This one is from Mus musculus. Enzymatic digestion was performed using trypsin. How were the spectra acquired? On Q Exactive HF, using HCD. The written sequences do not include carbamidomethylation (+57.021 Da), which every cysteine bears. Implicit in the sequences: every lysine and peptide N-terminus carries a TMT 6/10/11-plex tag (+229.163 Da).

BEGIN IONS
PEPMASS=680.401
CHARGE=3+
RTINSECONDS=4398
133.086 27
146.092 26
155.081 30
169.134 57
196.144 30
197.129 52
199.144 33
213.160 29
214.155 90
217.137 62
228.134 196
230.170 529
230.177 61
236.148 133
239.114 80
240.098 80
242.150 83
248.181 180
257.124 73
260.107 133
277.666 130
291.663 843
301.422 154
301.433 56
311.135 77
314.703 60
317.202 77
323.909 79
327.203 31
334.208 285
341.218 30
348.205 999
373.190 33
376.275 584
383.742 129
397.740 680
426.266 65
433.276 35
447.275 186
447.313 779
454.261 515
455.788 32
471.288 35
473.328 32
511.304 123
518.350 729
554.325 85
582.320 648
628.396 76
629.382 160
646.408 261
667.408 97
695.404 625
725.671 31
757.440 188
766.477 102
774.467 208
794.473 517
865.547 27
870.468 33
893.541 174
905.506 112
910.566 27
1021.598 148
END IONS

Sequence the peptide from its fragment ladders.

The neutral mass of the precursor (m/z 680.401, 3+) is 2038.181 Da.

y fragments, read from the C-terminus, starting with one water and one proton (19.018):
y1 376.275: +357.257 = K(+229.16)
y2 447.313: +71.038 = A
y3 518.350: +71.037 = A
y4 646.408: +128.058 = Q
y5 774.467: +128.059 = Q
y6 905.506: +131.039 = M
The last y ion falls 1133.68 short of MH+, which corresponds to residues left unassigned

b-ion series, N-terminus onward, starting at 1.007 (a proton):
b1 317.202: +316.195 = S with the terminal +229.16
b2 454.261: +137.059 = H
b3 582.320: +128.059 = Q
b4 695.404: +113.084 = L/I
b5 794.473: +99.069 = V
b6 893.541: +99.068 = V
b7 1021.598: +128.057 = Q

Given the precursor mass, the b ion at 1021.598 and the y ion at 905.506 break bonds that are 113.09 apart: L/I

SHQLVVQLMQQAAK is the matched peptide, and its calculated mass is 2038.176 Da. The mass differences alone cannot distinguish L from I.

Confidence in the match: 99%
Matched peaks: 199.144 is int(VV) | 213.160 is int(LV) | 214.155 is int(QL-CO) | 228.134 is int(VQ) | 230.170 is intact tag | 242.150 is int(QL) | 257.124 is int(QQ) | 260.107 is int(MQ) | 291.663 is b3²⁺ | 317.202 is b1 | 327.203 is int(VVQ) | 341.218 is int(QLV) | 348.205 is b4²⁺ | 373.190 is int(QLM) | 376.275 is y1 | 397.740 is b5²⁺ | 426.266 is a2 | 447.275 is b6²⁺ | 447.313 is y2 | 454.261 is b2 | 511.304 is b7²⁺ | 518.350 is y3 | 554.325 is a3 | 582.320 is b3 | 628.396 is y4-H2O | 629.382 is y4-NH3 | 646.408 is y4 | 667.408 is a4 | 695.404 is b4 | 757.440 is y5-NH3 | 766.477 is a5 | 774.467 is y5 | 794.473 is b5 | 865.547 is a6 | 893.541 is b6 | 905.506 is y6 | 1021.598 is b7